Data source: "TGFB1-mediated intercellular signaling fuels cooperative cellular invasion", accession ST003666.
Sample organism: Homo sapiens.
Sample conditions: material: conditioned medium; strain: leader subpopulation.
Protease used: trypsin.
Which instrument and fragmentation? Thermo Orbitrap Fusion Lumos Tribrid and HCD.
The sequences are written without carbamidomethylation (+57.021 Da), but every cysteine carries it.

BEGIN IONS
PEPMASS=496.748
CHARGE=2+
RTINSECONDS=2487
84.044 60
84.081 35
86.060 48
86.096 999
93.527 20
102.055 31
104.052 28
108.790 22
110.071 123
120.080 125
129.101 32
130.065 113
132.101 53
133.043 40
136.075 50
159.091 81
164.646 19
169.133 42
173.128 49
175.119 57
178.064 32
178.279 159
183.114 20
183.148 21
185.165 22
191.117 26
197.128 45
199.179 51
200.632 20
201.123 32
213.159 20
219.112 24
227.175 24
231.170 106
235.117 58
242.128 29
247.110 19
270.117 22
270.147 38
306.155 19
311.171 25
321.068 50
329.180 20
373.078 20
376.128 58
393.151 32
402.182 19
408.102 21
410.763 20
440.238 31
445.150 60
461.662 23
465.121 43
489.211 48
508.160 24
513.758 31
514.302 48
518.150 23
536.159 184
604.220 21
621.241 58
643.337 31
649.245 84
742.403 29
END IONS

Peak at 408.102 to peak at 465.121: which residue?
Peak-to-peak difference 57.019; matches glycine (G), residue mass 57.021.

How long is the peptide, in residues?
Number of residues: 9.

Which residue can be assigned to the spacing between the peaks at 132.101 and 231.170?
The match is valine (V): gap 99.069, residue mass 99.068.

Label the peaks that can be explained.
[(86.096, "imm(L/I)"), (536.159, "b5"), (231.170, "y2"), (649.245, "b6"), (376.128, "int. CSGA"), (132.101, "y1"), (199.179, "int. II-CO"), (321.068, "b2"), (465.121, "b4"), (133.043, "a1"), (227.175, "int. II"), (508.160, "a5"), (518.150, "b5-H2O"), (408.102, "b3"), (329.180, "int. SGAI"), (213.159, "y2-H2O")]

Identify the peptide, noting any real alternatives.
{"CCSGAIIVL": "99%"}

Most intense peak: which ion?
At m/z 86.096 the ion is imm(L/I), which denotes the immonium ion of leucine or isoleucine.

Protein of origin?
Pyruvate kinase PKM (PKM, P14618), residues 423 to 431.

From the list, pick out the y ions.
y1 and y2.

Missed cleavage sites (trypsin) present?
No missed cleavages.